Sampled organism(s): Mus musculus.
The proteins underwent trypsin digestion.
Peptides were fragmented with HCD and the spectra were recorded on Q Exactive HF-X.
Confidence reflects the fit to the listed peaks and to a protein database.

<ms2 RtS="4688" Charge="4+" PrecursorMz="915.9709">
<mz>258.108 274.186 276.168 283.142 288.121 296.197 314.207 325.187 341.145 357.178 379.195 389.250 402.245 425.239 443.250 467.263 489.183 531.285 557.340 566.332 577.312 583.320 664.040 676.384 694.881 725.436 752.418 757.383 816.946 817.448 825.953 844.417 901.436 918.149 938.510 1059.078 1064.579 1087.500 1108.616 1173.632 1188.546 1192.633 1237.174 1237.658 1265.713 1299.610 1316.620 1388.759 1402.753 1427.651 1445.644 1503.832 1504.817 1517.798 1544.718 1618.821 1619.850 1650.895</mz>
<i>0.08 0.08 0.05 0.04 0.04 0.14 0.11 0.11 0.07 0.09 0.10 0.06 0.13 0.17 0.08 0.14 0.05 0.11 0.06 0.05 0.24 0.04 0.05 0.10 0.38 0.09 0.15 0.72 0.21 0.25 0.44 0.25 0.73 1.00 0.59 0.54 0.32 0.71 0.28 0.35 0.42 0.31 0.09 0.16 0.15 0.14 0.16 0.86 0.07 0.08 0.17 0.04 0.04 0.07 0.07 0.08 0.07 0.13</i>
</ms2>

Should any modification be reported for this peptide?
No.

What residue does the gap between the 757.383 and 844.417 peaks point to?
The gap comes to 87.034. The residue that fits is serine (S), residue mass 87.032.

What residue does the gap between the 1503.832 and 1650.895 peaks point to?
Gap 147.063: phenylalanine (F), residue mass 147.068.

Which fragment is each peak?
* 274.186 = y2+ +VR
* 402.245 = y4+ +GA
* 531.285 = y5+ +E
* 757.383 = y7+ +PE
* 379.195 = y7++
* 844.417 = y8+ +S
* 901.436 = y9+ +G
* 1087.500 = y11+ +GE
* 1188.546 = y12+ +T
* 1316.620 = y13+ +Q
* 1445.644 = y14+ +E
* 1544.718 = y15+ +V
* 557.340 = b5+
* 725.436 = b7+ +PA
* 1265.713 = b12+
* 1503.832 = b14+ +HT
* 752.418 = b14++
* 1650.895 = b15+ +F
* 825.953 = b15++
* 583.320 = b16+++ +P
* 938.510 = b17++ +Q
* 1059.078 = b19++ +LQ
* 1108.616 = b20++ +V
* 1237.174 = b22++ +EQ
* 1427.651 = y14-H2O+
* 1064.579 = b10-NH3+
* 816.946 = b15-H2O++
* 817.448 = b15-NH3++
* 258.108 = int EQ
* 296.197 = int LSL-H2O
* 314.207 = int LSL
* 357.178 = int LQD
* 467.263 = int PQLQ
* 566.332 = int PQLQV

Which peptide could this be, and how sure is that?
RLSLSPALQDALHTFPQLQVEQTGEGSPEEGAVR
Estimated probability: 99%
Alternatives: none in contention

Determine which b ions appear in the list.
b5, b7, b12, b14, b15, b16, b17, b19, b20 and b22.

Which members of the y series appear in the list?
y2, y4, y5, y7, y8, y9, y11, y12, y13, y14 and y15.

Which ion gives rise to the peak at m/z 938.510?
The signal at m/z 938.510 is annotated b17++: the first 17 residues (RLSLSPALQDALHTFPQ), charge 2+.

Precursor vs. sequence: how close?
The calculated value is m/z 915.9709, and the resulting error is 0.0 ppm.